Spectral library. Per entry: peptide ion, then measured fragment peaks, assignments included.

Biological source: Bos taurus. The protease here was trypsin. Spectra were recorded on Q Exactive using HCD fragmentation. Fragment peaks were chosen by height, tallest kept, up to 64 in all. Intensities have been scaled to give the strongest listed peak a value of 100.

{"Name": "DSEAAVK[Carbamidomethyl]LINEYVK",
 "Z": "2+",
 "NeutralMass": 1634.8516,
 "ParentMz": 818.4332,
 "ms2": [[147.1127, 46, "y1"], [159.0921, 25], [187.1075, 16], [197.1294, 14], [201.1239, 14], [214.1555, 17], [217.0244, 48], [226.1193, 11], [226.1550, 12], [229.1186, 15], [242.1503, 15], [244.1655, 84], [246.1806, 13, "y2"], [260.0876, 100], [271.1403, 11], [276.1344, 11], [303.9921, 14], [314.0996, 13, "b3-H2O"], [331.1595, 28], [359.1578, 20], [387.1675, 11], [391.2335, 60, "y3-H2O"], [403.1470, 16, "b4"], [422.2406, 17], [474.1859, 22, "b5"], [488.2012, 14], [613.5859, 14], [622.3574, 19], [652.3289, 18, "y5"], [700.3616, 44], [765.4158, 16, "y6"], [773.3883, 12], [800.4126, 17], [801.4325, 15], [809.4141, 16], [809.9258, 12, "p-NH3++"], [812.4179, 38], [812.7515, 15], [813.0962, 12], [822.9181, 25], [833.4952, 16], [878.4991, 26, "y7"], [879.4819, 21], [904.5415, 14], [919.8852, 19], [949.5048, 18], [949.9940, 11], [1005.5159, 11], [1018.5699, 22], [1019.5720, 34], [1035.5181, 11], [1056.0459, 16], [1063.6174, 21, "y8"], [1106.5576, 37], [1147.6005, 28], [1148.6007, 55], [1162.6880, 12, "y9"], [1227.5955, 11], [1233.7206, 14, "y10"], [1253.6775, 14], [1259.6427, 11], [1276.6521, 19], [1277.6450, 63], [1279.6543, 12]]}
Reliability: high

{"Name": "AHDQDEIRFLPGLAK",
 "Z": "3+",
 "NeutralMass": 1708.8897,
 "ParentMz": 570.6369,
 "ms2": [[147.1127, 73, "y1"], [157.1338, 12], [166.0614, 28], [173.1282, 12], [175.1189, 19], [181.1088, 36, "a2"], [187.1079, 27], [192.0768, 44], [199.1806, 27], [200.1396, 41, "y2-H2O"], [201.1233, 20, "y2-NH3"], [209.1032, 100, "b2"], [216.2500, 23], [216.2763, 56], [218.1507, 45, "y2"], [223.1543, 11], [227.1758, 17], [228.1341, 18], [244.0933, 28], [251.1496, 46], [260.1969, 10], [268.1656, 12, "int LPG"], [303.9912, 22], [324.1310, 21, "b3"], [339.1654, 12], [341.1518, 10], [350.2181, 12], [357.1757, 15], [358.1777, 20], [457.2440, 18], [458.3037, 11], [485.3075, 22, "y5"], [507.8315, 30, "y9++"], [514.2648, 26, "int DEIR"], [546.9568, 85, "y14+++"], [552.2449, 17], [557.8174, 10], [558.9591, 18], [564.9592, 11, "p-NH3+++"], [572.8505, 12], [613.3044, 20, "b10++"], [616.3453, 15], [676.3656, 45], [687.3687, 11], [690.3371, 41, "b12++"], [693.8894, 25, "y12++"], [696.2516, 13, "b6"], [698.8793, 11], [711.3633, 16], [746.8786, 16, "b13++"], [747.3831, 19, "b13++ isotope"], [751.4036, 99, "y13++"], [782.3949, 13, "b14++"], [791.3937, 17], [802.4010, 29], [829.4585, 19], [887.4999, 15], [890.4565, 33], [915.4903, 39], [928.5231, 13], [1017.4998, 15], [1171.5875, 13], [1225.5931, 13, "b10"], [1355.6918, 14]]}
Reliability: very high

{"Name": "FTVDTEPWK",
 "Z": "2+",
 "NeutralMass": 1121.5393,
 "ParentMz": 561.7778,
 "ms2": [[144.0657, 2], [147.1125, 3, "y1"], [154.0496, 8], [159.0913, 2, "immonium W"], [171.0767, 11], [173.0916, 3], [173.1286, 3], [175.1191, 9], [176.0912, 2], [176.1070, 14], [183.1133, 2], [186.0914, 2], [189.0869, 50], [197.1291, 2], [199.0725, 3], [200.1395, 2], [201.0878, 2], [201.1235, 7], [215.1388, 2], [216.1233, 4], [217.0569, 2], [217.0819, 72], [221.1286, 14, "a2"], [229.1183, 9], [231.1135, 6, "b2-H2O"], [233.1289, 3], [242.1499, 2], [249.1237, 6, "b2"], [256.1447, 2], [284.1387, 3], [288.2039, 4], [300.1186, 2], [303.9646, 3], [304.0069, 2], [312.1552, 2], [315.1316, 2], [330.1699, 3], [342.2033, 2], [385.2207, 2], [402.2459, 12], [427.1843, 4], [430.2448, 16, "y3"], [445.1912, 6], [506.2241, 2], [537.3122, 2], [548.2872, 2], [565.3099, 43], [617.3241, 2], [619.3224, 2], [633.3571, 2], [660.3326, 8, "y5"], [661.3495, 2], [678.3936, 53], [712.3676, 2], [775.3627, 14, "y6"], [793.4201, 100], [874.4308, 20, "y7"], [889.4832, 2], [899.4400, 2], [906.5047, 65], [934.5424, 2], [975.4794, 6, "y8"], [1012.5194, 2], [1017.5374, 2]]}
Reliability: very high